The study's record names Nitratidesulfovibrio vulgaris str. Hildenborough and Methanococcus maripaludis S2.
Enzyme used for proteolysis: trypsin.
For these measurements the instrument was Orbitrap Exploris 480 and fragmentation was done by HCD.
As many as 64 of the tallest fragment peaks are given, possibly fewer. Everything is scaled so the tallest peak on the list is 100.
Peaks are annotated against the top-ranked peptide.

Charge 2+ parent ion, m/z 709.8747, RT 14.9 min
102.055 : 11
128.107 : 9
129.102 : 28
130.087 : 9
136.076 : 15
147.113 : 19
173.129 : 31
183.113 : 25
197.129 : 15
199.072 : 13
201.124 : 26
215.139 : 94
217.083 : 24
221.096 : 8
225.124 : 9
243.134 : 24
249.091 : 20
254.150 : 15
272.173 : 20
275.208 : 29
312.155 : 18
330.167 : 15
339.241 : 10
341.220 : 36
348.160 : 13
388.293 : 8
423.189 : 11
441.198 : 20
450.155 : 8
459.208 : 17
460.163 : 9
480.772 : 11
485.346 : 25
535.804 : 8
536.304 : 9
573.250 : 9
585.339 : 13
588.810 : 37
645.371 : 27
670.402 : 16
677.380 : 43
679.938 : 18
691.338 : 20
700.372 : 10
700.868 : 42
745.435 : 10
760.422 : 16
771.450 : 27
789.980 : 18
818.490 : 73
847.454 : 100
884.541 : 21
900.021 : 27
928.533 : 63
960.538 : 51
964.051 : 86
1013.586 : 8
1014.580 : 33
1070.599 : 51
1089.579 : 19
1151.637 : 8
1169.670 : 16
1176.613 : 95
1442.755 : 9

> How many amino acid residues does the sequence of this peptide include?
A total of 12 residues.

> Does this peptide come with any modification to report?
Modifications to report: none.

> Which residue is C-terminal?
Lysine, written K.

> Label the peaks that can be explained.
{"a1": 102.06, "y1-H2O": 129.10, "y1-NH3": 130.09, "y1": 147.11, "a2": 215.14, "b2-H2O": 225.12, "b2": 243.13, "y2": 275.21, "b3-H2O": 312.16, "b3": 330.17, "y3": 388.29, "b4-H2O": 441.20, "b4": 459.21, "y8(2+)": 480.77, "y10(2+)": 588.81, "prec-H2O(2+)": 700.87, "y6": 760.42, "y7": 847.45, "y8": 960.54, "y9": 1089.58, "y10": 1176.61}

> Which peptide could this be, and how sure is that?
1. EISEISDQEIKK | 99%

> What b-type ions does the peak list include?
b2, b3 and b4.